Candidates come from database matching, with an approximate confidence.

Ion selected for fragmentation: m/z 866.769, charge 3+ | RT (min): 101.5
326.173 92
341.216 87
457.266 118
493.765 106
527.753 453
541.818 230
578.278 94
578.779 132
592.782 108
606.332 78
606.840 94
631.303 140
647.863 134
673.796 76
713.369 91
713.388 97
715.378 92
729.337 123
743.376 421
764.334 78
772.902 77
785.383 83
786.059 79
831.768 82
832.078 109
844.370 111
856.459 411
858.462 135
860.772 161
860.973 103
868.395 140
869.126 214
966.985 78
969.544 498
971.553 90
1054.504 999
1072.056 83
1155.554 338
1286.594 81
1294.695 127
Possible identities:
1) LLC[Carbamidomethyl]DQIIILETMTPLDFMEFR, probability 90%
Explained intensity: 62%; Backbone bonds with an ion: 8 of 20; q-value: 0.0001; Measured neutral mass: 2597.285 Da; Order not shown by the fragments: L1-I6, L9-T11, P14-L15, F17-R21
What each peak is: 326.173 internal PLD, 457.266 internal ILET, 527.753 y8++, 578.278 y9++, 578.779 y9++ M+1, 715.378 a6, 729.337 y5, 743.376 b6, 844.370 y6, 856.459 b7, 860.772 precursor-H2O+++, 969.544 b8, 1054.504 y8, 1155.554 y9, 1286.594 y10, 1294.695 b11-H2O

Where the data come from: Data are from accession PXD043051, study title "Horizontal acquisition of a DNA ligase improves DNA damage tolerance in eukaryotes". Origin (species): Adineta vaga. Proteins were proteolysed with trypsin. Source instrument: timsTOF Pro.